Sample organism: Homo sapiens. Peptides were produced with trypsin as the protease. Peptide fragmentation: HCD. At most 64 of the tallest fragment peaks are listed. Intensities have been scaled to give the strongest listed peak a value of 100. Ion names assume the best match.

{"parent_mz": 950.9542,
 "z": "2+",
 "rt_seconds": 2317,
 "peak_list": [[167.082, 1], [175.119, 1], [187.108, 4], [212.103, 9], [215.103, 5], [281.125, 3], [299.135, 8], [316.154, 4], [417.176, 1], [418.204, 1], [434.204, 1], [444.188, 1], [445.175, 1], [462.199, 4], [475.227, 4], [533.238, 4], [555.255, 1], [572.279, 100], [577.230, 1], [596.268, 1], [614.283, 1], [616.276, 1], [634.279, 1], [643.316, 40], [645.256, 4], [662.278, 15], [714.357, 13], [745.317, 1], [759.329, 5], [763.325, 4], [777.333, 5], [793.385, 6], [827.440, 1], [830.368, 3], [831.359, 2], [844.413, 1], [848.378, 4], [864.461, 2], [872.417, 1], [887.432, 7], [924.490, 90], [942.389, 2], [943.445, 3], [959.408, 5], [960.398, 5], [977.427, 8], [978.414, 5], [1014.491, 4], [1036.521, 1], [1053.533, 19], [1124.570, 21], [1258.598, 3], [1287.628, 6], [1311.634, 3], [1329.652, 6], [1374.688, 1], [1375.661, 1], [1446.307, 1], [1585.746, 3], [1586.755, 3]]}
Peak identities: 175.12 = y1, 418.20 = y4, 475.23 = y5, 572.28 = y6, 643.32 = y7, 714.36 = y8, 827.44 = y9, 924.49 = y10, 1053.53 = y11, 1124.57 = y12, 1287.63 = y13, 1585.75 = y16, 793.39 = y16 2+, 215.10 = b2, 316.15 = b3, 614.28 = b6, 777.33 = b7, 848.38 = b8, 977.43 = b9, 1258.60 = b12, 1329.65 = b13, 555.26 = y6-NH3, 1036.52 = y11-NH3, 596.27 = b6-H2O, 759.33 = b7-H2O, 830.37 = b8-H2O, 831.36 = b8-NH3, 959.41 = b9-H2O, 960.40 = b9-NH3, 1311.63 = b13-H2O, 187.11 = a2, 212.10 = int PN, 281.13 = int PNS-H2O, 299.14 = int PNS, 462.20 = int PNSY, 533.24 = int PNSYA, 662.28 = int PNSYAE, 1586.76 = y16 13C
Assignment: N[+0.9840]VTPNSYAEPLAAPGGGER
Probability correct: 99%
Modified residues: deamidation on N1
Calculated mass: 1899.8963 Da
Explained intensity: 90%
From protein: Homeobox protein Hox-C10 (HOXC10, Q9NYD6)
Location: 6-24
Protein's organism: Homo sapiens
Order taken from the database: N1-V2, P4-S6, G16-E18